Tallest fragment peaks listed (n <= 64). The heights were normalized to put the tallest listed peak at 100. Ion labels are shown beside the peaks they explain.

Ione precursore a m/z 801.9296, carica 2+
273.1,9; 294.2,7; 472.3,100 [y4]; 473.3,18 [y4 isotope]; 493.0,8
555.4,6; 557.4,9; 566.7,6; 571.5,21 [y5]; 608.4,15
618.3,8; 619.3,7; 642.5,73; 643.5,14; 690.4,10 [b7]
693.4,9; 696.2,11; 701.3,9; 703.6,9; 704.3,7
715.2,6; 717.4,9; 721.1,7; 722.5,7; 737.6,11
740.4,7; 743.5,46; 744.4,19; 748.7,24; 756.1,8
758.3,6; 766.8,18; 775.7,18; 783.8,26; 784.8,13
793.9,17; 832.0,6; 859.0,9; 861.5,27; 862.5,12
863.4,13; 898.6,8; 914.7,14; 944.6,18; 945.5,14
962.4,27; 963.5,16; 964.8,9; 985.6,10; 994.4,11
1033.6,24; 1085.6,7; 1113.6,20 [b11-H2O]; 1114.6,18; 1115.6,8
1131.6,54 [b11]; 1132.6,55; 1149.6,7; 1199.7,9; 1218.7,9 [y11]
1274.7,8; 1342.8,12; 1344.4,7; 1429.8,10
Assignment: GLTLASM[Oxidation]LNDVPISR (highly likely)
Explained intensity: 22% | Cleavages seen: 4 of 14

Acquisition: Peptides were generated by digestion with trypsin. The data were collected using CID fragmentation. MS2 resolution: low (0.5 m/z tolerance).